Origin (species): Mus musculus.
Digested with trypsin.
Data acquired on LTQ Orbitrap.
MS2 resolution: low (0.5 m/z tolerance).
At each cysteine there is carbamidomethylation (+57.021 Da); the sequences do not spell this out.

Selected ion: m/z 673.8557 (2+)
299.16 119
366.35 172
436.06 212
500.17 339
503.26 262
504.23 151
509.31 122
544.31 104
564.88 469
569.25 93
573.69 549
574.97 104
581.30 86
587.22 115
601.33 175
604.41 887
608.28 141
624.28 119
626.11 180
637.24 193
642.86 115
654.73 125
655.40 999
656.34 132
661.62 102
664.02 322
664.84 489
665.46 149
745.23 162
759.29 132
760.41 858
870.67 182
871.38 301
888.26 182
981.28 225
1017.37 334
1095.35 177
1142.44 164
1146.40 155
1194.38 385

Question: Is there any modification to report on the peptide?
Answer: Yes - a heavy SILAC label on K12.

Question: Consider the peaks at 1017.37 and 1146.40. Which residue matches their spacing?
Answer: The spacing comes out at 129.03. That corresponds to glutamate (E), residue mass 129.04.

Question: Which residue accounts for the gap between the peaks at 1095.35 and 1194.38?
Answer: A gap of 99.03 fits valine (V), residue mass 99.07.

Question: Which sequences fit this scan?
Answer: SLEEQGVTHNVK[Label:13C(6)]
Confidence in the match: confident
Runners-up: none in contention

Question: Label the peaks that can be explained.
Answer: 503.26 is y4 | 509.31 is y9 2+ | 569.25 is b5-H2O | 573.69 is y10 2+ | 587.22 is b5 or y5-NH3 | 604.41 is y5 | 626.11 is b6-H2O | 664.84 is precursor-H2O 2+ | 760.41 is y7 | 888.26 is y8 | 981.28 is b9 | 1017.37 is y9 | 1095.35 is b10 | 1146.40 is y10 | 1194.38 is b11

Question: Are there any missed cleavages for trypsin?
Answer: Zero.